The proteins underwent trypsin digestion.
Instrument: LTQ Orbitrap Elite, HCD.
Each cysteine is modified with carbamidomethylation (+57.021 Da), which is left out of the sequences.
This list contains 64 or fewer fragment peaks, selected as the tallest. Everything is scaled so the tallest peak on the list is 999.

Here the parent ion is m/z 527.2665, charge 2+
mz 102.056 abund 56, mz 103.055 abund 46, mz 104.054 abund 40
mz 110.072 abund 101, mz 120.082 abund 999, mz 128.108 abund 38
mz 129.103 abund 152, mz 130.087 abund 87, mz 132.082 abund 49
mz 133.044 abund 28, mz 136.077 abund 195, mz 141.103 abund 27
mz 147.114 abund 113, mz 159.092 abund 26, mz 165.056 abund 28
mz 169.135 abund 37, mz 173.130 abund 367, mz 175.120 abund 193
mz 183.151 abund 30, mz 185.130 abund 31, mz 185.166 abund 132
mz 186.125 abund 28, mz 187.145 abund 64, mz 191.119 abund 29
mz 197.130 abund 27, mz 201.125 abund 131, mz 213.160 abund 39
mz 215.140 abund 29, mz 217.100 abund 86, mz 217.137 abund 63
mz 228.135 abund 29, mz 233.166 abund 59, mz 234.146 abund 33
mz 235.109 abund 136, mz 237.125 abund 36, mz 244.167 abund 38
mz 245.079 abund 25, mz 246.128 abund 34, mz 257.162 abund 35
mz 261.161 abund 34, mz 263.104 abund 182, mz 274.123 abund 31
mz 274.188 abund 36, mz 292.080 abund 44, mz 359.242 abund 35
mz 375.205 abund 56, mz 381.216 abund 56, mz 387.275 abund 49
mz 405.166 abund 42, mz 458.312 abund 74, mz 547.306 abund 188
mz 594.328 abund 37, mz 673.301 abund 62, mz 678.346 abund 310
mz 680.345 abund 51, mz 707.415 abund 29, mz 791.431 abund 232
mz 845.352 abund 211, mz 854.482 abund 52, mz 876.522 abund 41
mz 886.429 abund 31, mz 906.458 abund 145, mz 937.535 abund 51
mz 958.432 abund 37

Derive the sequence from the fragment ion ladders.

The precursor ion (m/z 527.2665, charge 2+) has a neutral mass of 1052.518 Da.

y series from the C-terminal end, starting value H2O + H+ (19.018):
y1 175.120: +156.102 = R
y2 274.188: +99.068 = V
y3 387.275: +113.087 = L/I
y4 547.306: +160.031 = C(+57.02)
y5 678.346: +131.040 = M
y6 791.431: +113.085 = L/I
y7 906.458: +115.027 = D
End of the y ladder to MH+: 147.07 = F

The peptide FDIMCIVR is the match, with a theoretical mass of 1052.515 Da. Caveat: nothing in these steps tells L from I.

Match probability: 99%
Peak labels:
m/z 104.054: imm(M)
m/z 120.082: imm(F)
m/z 133.044: imm(C(cam))
m/z 175.120: y(1)
m/z 185.166: internal IV-CO
m/z 213.160: internal IV
m/z 235.109: a(2)
m/z 246.128: internal CI-CO
m/z 257.162: y(2)-NH3
m/z 263.104: b(2)
m/z 274.123: internal CI
m/z 274.188: y(2)
m/z 292.080: internal MC
m/z 387.275: y(3)
m/z 405.166: internal IMC
m/z 547.306: y(4)
m/z 678.346: y(5)
m/z 791.431: y(6)
m/z 906.458: y(7)